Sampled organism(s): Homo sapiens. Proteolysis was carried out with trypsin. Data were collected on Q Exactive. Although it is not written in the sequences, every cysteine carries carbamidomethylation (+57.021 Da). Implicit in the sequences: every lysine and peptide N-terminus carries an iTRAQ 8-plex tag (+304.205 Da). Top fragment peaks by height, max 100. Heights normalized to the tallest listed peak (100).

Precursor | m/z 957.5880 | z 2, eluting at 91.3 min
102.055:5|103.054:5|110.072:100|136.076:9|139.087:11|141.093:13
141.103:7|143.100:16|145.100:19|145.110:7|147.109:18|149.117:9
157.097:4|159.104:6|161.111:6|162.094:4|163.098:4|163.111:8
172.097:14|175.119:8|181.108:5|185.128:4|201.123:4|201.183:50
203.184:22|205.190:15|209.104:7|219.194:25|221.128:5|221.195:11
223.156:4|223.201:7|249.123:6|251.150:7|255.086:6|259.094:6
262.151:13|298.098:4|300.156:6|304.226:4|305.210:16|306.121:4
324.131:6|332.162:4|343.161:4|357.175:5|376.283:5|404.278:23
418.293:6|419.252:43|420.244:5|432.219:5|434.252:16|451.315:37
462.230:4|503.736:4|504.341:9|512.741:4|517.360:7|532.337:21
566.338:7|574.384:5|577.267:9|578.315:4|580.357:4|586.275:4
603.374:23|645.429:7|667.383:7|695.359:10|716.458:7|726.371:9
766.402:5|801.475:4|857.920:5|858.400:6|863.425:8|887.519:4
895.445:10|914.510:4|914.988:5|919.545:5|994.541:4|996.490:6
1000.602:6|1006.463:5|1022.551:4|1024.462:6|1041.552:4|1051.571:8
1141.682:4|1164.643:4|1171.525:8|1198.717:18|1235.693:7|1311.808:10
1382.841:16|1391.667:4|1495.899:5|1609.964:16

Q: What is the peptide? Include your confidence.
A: NLALGGGLLLLLAESR
Assignment confidence: 0.99
Lower-ranked matches: -

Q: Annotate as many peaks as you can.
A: 102.055 [E immonium], 175.119 [y1], 262.151 [y2], 305.210 [tag ion], 419.252 [b1], 462.230 [y4], 504.341 [a2], 532.337 [b2], 603.374 [b3], 716.458 [b4], 801.475 [y7], 887.519 [b7], 1000.602 [b8], 1141.682 [y11], 1198.717 [y12], 1311.808 [y13], 1382.841 [y14], 1495.899 [y15]